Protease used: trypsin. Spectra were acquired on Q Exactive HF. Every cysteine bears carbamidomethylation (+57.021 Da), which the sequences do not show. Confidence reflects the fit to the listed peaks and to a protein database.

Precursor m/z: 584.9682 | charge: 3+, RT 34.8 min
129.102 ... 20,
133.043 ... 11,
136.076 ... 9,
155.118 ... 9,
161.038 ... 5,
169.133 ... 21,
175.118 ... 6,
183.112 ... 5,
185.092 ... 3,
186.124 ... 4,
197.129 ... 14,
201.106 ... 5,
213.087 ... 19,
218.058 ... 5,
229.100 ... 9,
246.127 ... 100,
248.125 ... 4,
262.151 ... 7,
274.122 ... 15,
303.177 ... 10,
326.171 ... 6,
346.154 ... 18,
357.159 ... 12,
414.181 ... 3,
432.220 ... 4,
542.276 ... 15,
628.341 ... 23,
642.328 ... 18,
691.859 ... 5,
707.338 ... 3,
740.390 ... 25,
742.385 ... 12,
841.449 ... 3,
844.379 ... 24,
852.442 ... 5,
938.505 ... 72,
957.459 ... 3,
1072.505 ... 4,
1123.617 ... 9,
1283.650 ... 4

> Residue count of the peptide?
It has 15 residues.

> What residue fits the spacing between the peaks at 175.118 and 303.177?
Subtraction gives 128.059, which matches the residue mass of glutamine (Q) (128.059).

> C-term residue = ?
The residue is arginine (R).

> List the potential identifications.
CLPVCGKPVNPVEQR
Probability: 99%

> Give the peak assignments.
133.043 (a(1)) | 169.133 (int PV-CO) | 175.118 (y(1)) | 186.124 (int GK) | 197.129 (int PV) | 218.058 (int CG) | 246.127 (a(2)) | 274.122 (b(2)) | 303.177 (y(2)) | 326.171 (int PVE) | 346.154 (int CGK) | 357.159 (int PVC) | 414.181 (int PVCG) | 432.220 (y(3)) | 542.276 (int PVCGK) | 628.341 (y(5)) | 642.328 (y(11)++) | 691.859 (y(12)++) | 740.390 (y(13)++) | 742.385 (y(6)) | 841.449 (y(7)) | 938.505 (y(8)) | 1123.617 (y(10)) | 1283.650 (y(11))

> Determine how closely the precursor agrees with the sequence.
The error is +1.0 ppm, given a calculated m/z of 584.9676.

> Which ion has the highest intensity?
The peak at m/z 246.127 is assigned to a(2), which represents the first 2 residues (CL), charge 1+, minus CO.

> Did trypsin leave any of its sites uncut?
Missed cleavages: none.

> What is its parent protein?
Complement C1r subcomponent (C1R, P00736), residues 447 to 461.